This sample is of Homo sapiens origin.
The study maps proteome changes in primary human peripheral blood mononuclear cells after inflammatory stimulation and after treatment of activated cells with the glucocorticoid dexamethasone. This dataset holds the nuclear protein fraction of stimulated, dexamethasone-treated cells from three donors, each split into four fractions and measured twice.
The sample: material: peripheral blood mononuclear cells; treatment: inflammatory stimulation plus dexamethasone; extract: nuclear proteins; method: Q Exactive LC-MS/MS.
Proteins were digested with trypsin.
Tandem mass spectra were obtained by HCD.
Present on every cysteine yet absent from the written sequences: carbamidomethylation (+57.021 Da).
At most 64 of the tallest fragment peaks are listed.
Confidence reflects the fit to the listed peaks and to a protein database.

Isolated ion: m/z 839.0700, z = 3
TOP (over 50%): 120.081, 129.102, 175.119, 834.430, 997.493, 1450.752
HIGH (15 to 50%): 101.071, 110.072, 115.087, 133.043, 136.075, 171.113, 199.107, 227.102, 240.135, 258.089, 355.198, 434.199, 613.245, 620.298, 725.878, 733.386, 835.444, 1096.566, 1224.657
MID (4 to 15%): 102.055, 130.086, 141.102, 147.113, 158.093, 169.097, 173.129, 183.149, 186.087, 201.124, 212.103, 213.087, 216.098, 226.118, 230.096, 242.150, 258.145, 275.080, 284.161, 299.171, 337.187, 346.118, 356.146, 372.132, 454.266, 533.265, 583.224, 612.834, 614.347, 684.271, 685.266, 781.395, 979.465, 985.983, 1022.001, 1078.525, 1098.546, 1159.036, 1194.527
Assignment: TPCNAGTFSQPEKVYTLSVSGDR as its M+1 isotope
Match confidence: 90%
Lower-ranked matches: none
PTMs: only the fixed ones; Molecular formula: C107H168N30O38S; Share of listed intensity explained: 73%; Bonds covered: 13 of 22; Source protein: Mitotic checkpoint protein BUB3 (BUB3, O43684); Position in protein: 127-149; Protein's organism: Homo sapiens
Assigned peaks: 101.071 imm Q, 102.055 imm E, 120.081 imm F, 133.043 imm C(cam), 136.075 imm Y, 158.093 y1-NH3, 171.113 a2, 173.129 LS-CO internal, 175.119 y1, 186.087 NA internal, 199.107 b2, 201.124 LS internal, 216.098 SQ internal, 226.118 QP internal, 227.102 PE internal, 230.096 PC-CO internal, 240.135 EK-H2O internal, 258.089 PC internal, 258.145 EK internal, 275.080 CN internal, 337.187 PEK-H2O internal, 346.118 CNA internal, 355.198 PEK internal, 372.132 PCN internal, 434.199 y4, 454.266 PEKV internal, 533.265 y5, 583.224 b6-H2O, 612.834 y11(2+), 620.298 y6, 684.271 b7-H2O, 685.266 b7-NH3, 725.878 y13(2+), 733.386 y7, 781.395 y14-NH3(2+), 834.430 y8, 985.983 y18(2+), 997.493 y9, 1078.525 y20(2+), 1096.566 y10, 1224.657 y11, 1450.752 y13